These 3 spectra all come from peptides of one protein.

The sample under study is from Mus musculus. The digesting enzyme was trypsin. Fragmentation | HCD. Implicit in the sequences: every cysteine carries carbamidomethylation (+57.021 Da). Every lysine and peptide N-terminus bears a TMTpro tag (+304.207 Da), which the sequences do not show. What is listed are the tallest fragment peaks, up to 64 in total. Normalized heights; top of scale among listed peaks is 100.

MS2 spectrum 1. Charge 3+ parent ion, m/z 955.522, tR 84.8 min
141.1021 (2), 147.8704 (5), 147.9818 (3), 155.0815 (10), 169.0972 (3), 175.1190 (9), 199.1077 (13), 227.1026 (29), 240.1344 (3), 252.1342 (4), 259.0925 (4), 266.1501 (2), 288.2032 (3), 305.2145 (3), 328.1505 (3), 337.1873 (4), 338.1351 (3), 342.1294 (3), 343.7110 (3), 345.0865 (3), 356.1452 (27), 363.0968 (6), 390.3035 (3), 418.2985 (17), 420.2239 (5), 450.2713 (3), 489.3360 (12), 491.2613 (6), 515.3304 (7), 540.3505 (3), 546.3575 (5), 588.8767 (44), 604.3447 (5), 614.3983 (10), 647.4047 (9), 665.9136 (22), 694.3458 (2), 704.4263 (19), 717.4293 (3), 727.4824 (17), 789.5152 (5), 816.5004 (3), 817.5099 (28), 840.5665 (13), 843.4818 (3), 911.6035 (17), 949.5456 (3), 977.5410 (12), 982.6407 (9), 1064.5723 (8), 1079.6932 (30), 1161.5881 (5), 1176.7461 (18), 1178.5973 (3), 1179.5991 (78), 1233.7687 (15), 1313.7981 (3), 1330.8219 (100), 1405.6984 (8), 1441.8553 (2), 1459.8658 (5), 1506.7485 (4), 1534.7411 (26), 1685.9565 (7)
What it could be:
1) LAGTGLCSDPEEPGPPAAIIVNLLR (confident)
Peak annotations:
141.1021  int. PA-CO
155.0815  int. PG
169.0972  int. PA
175.1190  y(1)
199.1077  int. PE-CO
227.1026  int. PE
240.1344  int. PAA
252.1342  int. PGP
259.0925  int. EE
266.1501  int. PPA
288.2032  y(2)
305.2145  tag ion
337.1873  int. PPAA
338.1351  int. PEE-H2O
342.1294  int. DPE
345.0865  int. CSD-H2O
356.1452  int. PEE
363.0968  int. CSD
390.3035  a(1)
418.2985  b(1)
420.2239  int. PGPPA
450.2713  int. PPAAI
489.3360  b(2)
491.2613  int. PGPPAA
515.3304  y(4)
540.3505  y(10)++
546.3575  b(3)
588.8767  y(11)++
614.3983  y(5)
647.4047  b(4)
665.9136  y(13)++
704.4263  b(5)
727.4824  y(6)
789.5152  a(6)
817.5099  b(6)
840.5665  y(7)
843.4818  y(16)++
911.6035  y(8)
949.5456  a(7)
977.5410  b(7)
982.6407  y(9)
1064.5723  b(8)
1079.6932  y(10)
1161.5881  b(9)-H2O
1176.7461  y(11)
1179.5991  b(9)
1233.7687  y(12)
1313.7981  y(13)-NH3
1330.8219  y(13)
1405.6984  b(11)
1441.8553  y(14)-H2O
1459.8658  y(14)
1506.7485  a(12)
1534.7411  b(12)
1685.9565  y(16)

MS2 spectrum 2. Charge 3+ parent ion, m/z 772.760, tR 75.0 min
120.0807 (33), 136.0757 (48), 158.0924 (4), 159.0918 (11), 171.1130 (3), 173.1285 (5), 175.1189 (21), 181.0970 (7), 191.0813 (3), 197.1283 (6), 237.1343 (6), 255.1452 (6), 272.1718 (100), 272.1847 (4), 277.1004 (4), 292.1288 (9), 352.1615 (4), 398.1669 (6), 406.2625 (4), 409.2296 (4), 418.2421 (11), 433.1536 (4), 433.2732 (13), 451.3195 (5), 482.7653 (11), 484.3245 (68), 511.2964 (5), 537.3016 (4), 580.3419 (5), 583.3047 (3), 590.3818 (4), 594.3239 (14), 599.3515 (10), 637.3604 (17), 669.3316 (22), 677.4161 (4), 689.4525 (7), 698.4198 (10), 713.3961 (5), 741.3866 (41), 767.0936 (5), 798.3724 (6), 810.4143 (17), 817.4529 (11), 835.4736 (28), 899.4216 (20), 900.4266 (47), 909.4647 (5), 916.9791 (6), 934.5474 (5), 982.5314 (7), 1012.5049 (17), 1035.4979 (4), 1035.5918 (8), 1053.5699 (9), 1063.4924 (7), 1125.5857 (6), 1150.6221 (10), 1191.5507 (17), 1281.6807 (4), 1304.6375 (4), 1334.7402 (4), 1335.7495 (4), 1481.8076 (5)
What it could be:
1) QFGPTFALDTVHVDPVIR (confident)
Peak annotations:
120.0807  immonium F
158.0924  y(1)-NH3
175.1189  y(1)
352.1615  int. HVD
418.2421  y(7)++
433.2732  b(1)
484.3245  y(4)
580.3419  b(2)
599.3515  y(5)
637.3604  b(3)
698.4198  y(6)
817.4529  b(5)-H2O
916.9791  b(14)++
934.5474  y(8)
982.5314  b(6)
1035.5918  y(9)
1053.5699  b(7)
1150.6221  y(10)
1281.6807  b(9)
1334.7402  y(12)
1335.7495  y(12) isotope
1481.8076  b(11)

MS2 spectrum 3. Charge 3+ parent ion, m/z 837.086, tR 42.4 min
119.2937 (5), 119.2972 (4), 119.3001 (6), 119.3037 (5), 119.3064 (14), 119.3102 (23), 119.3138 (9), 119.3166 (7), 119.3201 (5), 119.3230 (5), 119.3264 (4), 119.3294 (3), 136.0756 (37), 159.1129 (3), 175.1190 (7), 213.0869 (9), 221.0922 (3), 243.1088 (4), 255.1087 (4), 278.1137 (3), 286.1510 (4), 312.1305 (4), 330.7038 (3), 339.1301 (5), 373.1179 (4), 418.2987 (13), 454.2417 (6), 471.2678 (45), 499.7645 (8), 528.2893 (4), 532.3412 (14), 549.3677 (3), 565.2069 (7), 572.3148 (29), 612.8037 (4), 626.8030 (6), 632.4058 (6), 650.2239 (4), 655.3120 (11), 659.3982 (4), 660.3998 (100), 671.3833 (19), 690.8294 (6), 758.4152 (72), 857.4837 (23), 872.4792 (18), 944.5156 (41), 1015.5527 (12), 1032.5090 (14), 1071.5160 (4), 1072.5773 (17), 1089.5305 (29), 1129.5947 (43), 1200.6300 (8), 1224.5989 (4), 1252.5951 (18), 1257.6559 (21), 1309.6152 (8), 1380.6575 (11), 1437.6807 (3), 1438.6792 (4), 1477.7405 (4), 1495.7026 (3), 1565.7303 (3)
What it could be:
1) LNQPDCGYGAGGASVSVTPAQR (confident)
Peak annotations:
136.0756  immonium Y
175.1190  y(1)
213.0869  int. PD
221.0922  int. GY
243.1088  int. NQ
278.1137  int. GYG
286.1510  y(2)-NH3
373.1179  int. PDC
418.2987  b(1)
454.2417  y(4)-NH3
471.2678  y(4)
499.7645  y(10)-NH3++
532.3412  b(2)
572.3148  y(5)
632.4058  a(3)
650.2239  int. PDCGYG
660.3998  b(3)
671.3833  y(6)
758.4152  y(7)
857.4837  y(8)
872.4792  b(5)
944.5156  y(9)
1015.5527  y(10)
1032.5090  b(6)
1071.5160  b(7)-H2O
1072.5773  y(11)
1089.5305  b(7)
1129.5947  y(12)
1200.6300  y(13)
1224.5989  a(8)
1252.5951  b(8)
1257.6559  y(14)
1309.6152  b(9)
1380.6575  b(10)
1437.6807  b(11)
1438.6792  b(11) isotope
1477.7405  y(16)
1565.7303  b(13)

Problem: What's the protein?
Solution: NLR family member X1 (Nlrx1, Q3TL44).

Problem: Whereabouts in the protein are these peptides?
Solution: QFGPTFALDTVHVDPVIR (99-116), LAGTGLCSDPEEPGPPAAIIVNLLR (253-277), LNQPDCGYGAGGASVSVTPAQR (326-347).

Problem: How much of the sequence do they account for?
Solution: Sequence coverage: 65/975 residues, 7%.